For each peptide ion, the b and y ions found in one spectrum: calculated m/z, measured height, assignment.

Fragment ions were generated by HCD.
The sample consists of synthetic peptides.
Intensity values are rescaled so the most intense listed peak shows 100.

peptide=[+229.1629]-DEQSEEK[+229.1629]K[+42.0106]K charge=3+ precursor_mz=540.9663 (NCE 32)
147.113 (19) y1+
317.218 (28) y2+
337.742 (21) y3++
345.197 (11) b1+
402.263 (28) y4++
474.240 (18) b2+
602.298 (22) b3+
638.851 (18) y8++
652.840 (100) b7++
689.330 (19) b4+
737.893 (76) b8++
818.373 (19) b5+
947.416 (12) b6+

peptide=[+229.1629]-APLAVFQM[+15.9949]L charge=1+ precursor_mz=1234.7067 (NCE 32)
279.137 (8) y2+
301.207 (58) b1+
398.260 (8) b2+
407.196 (4) y3+
511.344 (35) b3+
554.264 (5) y4+
582.381 (100) b4+
653.333 (1) y5+
681.450 (90) b5+
724.370 (1) y6+
828.518 (44) b6+
934.507 (10) y8+
956.577 (42) b7+
1103.612 (5) b8+

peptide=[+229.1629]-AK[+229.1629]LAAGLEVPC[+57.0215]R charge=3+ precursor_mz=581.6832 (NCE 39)
175.119 (40) y1+
301.207 (13) b1+
329.736 (23) b2++
335.150 (2) y2+
386.278 (27) b3++
421.797 (47) b4++
432.202 (32) y3+
457.315 (22) b5++
485.826 (50) b6++
531.271 (37) y4+
542.368 (42) b7++
606.889 (100) b8++
656.424 (16) b9++
658.465 (4) b2+
660.313 (10) y5+
721.921 (7) y11++
771.549 (2) b3+
773.397 (4) y6+
784.965 (5) b11++
830.419 (18) y7+
842.586 (1) b4+
901.456 (16) y8+
970.645 (3) b6+
972.493 (13) y9+
1083.729 (2) b7+
1085.577 (6) y10+
1212.772 (2) b8+